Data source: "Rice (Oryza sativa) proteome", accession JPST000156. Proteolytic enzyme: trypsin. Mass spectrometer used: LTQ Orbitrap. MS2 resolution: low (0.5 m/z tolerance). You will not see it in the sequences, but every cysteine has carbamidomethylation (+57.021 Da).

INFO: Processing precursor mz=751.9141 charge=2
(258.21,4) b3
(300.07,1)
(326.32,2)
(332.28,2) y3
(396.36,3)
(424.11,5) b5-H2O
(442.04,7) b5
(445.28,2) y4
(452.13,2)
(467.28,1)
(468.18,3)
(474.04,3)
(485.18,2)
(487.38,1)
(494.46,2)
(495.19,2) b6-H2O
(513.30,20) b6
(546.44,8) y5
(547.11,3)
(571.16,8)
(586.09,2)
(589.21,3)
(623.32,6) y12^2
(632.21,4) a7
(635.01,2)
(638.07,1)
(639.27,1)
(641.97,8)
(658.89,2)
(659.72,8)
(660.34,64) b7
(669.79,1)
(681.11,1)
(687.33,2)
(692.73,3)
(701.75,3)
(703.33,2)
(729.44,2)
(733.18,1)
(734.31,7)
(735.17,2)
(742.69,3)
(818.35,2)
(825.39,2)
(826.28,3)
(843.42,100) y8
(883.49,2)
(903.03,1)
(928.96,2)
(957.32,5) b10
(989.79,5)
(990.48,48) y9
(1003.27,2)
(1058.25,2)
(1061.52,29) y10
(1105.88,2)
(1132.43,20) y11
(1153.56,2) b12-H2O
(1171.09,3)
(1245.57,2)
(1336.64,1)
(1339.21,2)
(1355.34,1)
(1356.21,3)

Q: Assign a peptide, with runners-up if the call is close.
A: ADALAAFPSLTLNAK, probability 0.99

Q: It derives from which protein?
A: Os02g0104800 protein (Os02g0104800, Q6ZHM2), residues 83 to 97 (other genes whose proteins hold it: 1).

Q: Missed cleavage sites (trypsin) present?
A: Count: 0.

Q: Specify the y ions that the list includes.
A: y3, y4, y5, y8, y9, y10, y11 and y12.

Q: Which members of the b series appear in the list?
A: b3, b5, b6, b7 and b10.